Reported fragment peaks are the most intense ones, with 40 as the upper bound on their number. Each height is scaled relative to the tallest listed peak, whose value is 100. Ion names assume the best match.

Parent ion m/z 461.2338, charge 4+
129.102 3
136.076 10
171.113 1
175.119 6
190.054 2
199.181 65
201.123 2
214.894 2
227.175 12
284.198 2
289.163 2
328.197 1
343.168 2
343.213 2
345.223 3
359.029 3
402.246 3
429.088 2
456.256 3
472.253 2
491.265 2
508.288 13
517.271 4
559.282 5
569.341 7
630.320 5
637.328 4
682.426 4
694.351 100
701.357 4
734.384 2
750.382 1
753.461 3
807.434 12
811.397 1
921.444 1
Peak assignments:
mz,ion
175.12,y1
289.16,y2
402.25,y3
517.27,y4
750.38,y12(2+)
343.17,b3
921.44,b8
136.08,imm(Y)
Proposed sequence: RADFSTKDIYQDLNR (very likely, 90%)
PTMs: none
Precursor mass error: -0.4 ppm
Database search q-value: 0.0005
Source protein: DNA mismatch repair protein Msh2 (Msh2, P43247)
Measured neutral mass: 1840.906 Da
Order taken from the database: R1-D3, F4-D8, I9-Q11
Probably mixed in: LIGEYGLR [z=2] - b2 227.18, b3 284.20, y3 345.22, y4 508.29, y5 637.33, y6 694.35, y7 807.43

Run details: Biological source: Mus musculus. Sample details: material: nuclear extract; extract: GFP-trap immunoprecipitate. Protease for the digest: trypsin. Spectra from Q Exactive HF-X, fragmentation method HCD.